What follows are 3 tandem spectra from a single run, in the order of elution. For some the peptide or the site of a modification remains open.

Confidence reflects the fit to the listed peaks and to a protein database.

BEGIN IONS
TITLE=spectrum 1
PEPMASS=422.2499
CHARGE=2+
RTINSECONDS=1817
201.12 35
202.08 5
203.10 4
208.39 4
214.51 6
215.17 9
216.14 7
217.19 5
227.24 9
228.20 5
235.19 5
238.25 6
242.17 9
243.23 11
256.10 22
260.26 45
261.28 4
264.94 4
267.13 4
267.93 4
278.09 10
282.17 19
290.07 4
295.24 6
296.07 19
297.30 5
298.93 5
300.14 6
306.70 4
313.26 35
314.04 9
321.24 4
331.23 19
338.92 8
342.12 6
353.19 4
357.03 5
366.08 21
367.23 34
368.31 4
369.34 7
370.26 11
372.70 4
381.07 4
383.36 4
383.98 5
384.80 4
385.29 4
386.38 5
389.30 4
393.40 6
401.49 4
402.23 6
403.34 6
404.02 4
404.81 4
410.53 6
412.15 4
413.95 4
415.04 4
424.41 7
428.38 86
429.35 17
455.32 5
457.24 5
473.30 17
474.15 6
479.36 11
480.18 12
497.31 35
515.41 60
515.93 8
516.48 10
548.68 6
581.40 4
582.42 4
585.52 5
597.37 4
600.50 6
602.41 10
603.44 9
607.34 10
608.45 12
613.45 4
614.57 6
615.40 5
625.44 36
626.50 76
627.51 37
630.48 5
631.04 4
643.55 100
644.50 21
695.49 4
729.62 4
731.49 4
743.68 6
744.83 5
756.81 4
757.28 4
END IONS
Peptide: SLQSPALK
Estimated probability: 0.80
Other possibilities: none of these [0.20]
Neutral mass: 842.485 Da
Peaks accounted for: y2 at 260.26, y3 at 331.23, y4 at 428.38, y5 at 515.41, y6 at 643.55, b2 at 201.12, y2-H2O at 242.17, y2-NH3 at 243.23, y3-H2O at 313.26, y4 iso1 at 429.35, y6 iso1 at 644.50

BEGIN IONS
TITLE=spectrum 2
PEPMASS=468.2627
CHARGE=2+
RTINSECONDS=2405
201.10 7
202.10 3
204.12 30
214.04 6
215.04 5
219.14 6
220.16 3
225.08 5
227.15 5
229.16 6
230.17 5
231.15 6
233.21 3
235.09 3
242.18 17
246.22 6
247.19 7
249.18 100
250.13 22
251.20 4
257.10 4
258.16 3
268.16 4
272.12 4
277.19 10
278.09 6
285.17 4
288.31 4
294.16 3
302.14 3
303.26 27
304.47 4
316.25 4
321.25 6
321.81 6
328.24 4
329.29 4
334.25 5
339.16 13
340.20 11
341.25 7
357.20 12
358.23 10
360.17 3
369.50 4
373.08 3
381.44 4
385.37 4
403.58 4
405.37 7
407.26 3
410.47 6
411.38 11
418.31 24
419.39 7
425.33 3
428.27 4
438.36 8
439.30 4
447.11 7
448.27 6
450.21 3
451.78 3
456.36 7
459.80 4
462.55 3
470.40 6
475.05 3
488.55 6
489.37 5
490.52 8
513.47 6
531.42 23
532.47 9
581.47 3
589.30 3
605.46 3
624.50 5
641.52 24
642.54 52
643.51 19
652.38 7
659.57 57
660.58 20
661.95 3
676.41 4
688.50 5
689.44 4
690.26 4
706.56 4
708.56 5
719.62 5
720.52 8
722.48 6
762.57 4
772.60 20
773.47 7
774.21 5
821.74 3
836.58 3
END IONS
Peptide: YIQIDVGK
Estimated probability: 0.85
Other possibilities: none of these [0.15]
Modified residues: none; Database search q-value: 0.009; Neutral mass: 934.511 Da
Peaks accounted for: y2 at 204.12, y3 at 303.26, y4 at 418.31, y5 at 531.42, y6 at 659.57, y7 at 772.60, b2 at 277.19, b3 at 405.37, y6-H2O at 641.52, a2 at 249.18, y4 iso1 at 419.39, y5 iso1 at 532.47, y6 iso1 at 660.58, y7 iso1 at 773.47

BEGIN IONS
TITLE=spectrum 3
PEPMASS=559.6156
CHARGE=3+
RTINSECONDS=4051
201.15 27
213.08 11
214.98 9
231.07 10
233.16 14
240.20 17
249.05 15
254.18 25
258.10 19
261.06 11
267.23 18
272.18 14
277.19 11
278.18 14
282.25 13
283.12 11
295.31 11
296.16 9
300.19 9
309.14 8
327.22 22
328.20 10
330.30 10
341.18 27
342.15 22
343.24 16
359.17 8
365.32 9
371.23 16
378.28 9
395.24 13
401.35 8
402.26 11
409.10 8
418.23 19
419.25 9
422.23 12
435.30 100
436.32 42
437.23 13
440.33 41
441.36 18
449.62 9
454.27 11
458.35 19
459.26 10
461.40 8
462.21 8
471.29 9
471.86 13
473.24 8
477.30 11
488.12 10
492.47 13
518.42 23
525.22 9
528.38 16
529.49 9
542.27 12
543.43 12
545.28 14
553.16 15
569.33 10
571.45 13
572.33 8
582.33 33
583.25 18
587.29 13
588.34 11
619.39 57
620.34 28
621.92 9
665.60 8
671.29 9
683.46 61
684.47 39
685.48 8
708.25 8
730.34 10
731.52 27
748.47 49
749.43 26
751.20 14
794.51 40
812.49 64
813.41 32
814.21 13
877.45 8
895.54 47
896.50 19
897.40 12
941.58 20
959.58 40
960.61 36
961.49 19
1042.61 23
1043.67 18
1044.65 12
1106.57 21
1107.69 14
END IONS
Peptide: ISAVSIFFETM[Oxidation]PYR
Estimated probability: 0.99
Modified residues: oxidation on M11; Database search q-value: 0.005; Neutral mass: 1675.825 Da
Peaks accounted for: y3 at 435.30, y4 at 582.33, y5 at 683.46, y6 at 812.49, y7 at 959.58, y8 at 1106.57, b2 at 201.15, b3 at 272.18, b4 at 371.23, b5 at 458.35, b6 at 571.45, b11 2+ at 621.92, y3-NH3 at 418.23, b3-H2O at 254.18, b5-H2O at 440.33, a6 at 543.43, y6 iso1 at 813.41, y8 iso1 at 1107.69

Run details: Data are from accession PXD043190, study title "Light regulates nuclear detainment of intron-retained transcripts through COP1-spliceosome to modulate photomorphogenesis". This sample is of Arabidopsis thaliana origin. Conditions of this sample: genotype: DCS4 overexpression (Flag tag); treatment: immunoprecipitation bait DCS4 (Flag tag). Digestion: trypsin. Fragmentation: HCD; instrument: Orbitrap Fusion. Low-resolution MS/MS; allow 0.5 m/z on fragment masses.